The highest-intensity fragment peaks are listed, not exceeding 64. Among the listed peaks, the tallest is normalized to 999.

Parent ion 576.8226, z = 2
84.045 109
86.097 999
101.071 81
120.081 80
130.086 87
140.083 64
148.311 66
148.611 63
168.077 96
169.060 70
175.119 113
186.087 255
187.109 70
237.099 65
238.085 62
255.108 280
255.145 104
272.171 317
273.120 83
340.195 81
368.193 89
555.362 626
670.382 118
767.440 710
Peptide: QGSLPDGLIPR
Match probability: 0.99
PTMs: none
Formula: C50H85N15O16
Precursor error: +0.7 ppm
Matched intensity: 86%
Bonds covered: 7 of 10
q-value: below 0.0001
Neutral mass: 1151.631 Da
Residues the ladder does not order: Q1-G2, G7-I9
Interpreted peaks:
84.05: imm. Q-NH3
86.10: imm. L/I
101.07: a1
168.08: b2-H2O
169.06: b2-NH3
175.12: y1
186.09: b2
255.11: b3-H2O
255.15: y2-NH3
272.17: y2
273.12: b3
368.19: b4-H2O
555.36: y5
670.38: y6
767.44: y7

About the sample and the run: The sample material stems from Microbacterium sp. LEw-1055. The sample: strain: Viu22. Enzymatic digestion was performed using trypsin. Spectra from Q Exactive HF.